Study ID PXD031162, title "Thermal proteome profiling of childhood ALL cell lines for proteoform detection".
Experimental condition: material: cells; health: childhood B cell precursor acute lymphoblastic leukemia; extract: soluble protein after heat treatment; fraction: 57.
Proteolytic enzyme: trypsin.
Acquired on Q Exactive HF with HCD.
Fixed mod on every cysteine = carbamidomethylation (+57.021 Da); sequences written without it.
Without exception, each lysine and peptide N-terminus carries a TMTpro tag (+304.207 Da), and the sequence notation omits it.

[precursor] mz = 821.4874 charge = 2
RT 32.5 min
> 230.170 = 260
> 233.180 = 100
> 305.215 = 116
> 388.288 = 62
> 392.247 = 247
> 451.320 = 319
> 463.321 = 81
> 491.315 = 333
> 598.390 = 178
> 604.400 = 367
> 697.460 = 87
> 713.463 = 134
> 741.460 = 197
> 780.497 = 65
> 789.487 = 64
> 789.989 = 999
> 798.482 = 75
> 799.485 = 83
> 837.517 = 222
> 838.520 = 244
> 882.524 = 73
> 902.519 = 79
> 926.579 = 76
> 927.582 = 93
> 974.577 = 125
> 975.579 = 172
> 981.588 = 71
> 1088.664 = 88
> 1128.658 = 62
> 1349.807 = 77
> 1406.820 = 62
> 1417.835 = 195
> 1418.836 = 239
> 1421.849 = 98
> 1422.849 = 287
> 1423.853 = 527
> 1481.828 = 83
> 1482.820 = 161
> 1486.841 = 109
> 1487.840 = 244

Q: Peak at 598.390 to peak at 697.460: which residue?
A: They sit 99.070 apart, and that matches valine (V) (residue mass 99.068).

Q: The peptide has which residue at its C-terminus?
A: K = lysine.

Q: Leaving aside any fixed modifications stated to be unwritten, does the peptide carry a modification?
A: Affirmative: oxidation on M6.

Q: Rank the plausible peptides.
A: SVLHGM(+15.99)VFK 99%

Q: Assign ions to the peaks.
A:
604.400 → b3
491.315 → b2
451.320 → y1
392.247 → b1
837.517 → y5-CH4SO
741.460 → b4
598.390 → y2
713.463 → a4
974.577 → y6-CH4SO
305.215 → tag ion
697.460 → y3
463.321 → a2
798.482 → b5
780.497 → y4-CH4SO
789.487 → precursor-CH4SO++

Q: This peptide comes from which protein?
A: T-complex protein 1 subunit theta (CCT8, P50990), residues 216 to 224.

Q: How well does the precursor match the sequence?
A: That is an error of +2.0 ppm, since the calculated m/z is 821.4857.

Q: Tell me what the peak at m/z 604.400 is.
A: The peak at m/z 604.400 is the ion b3, which here means the first 3 residues (SVL), charge 1+.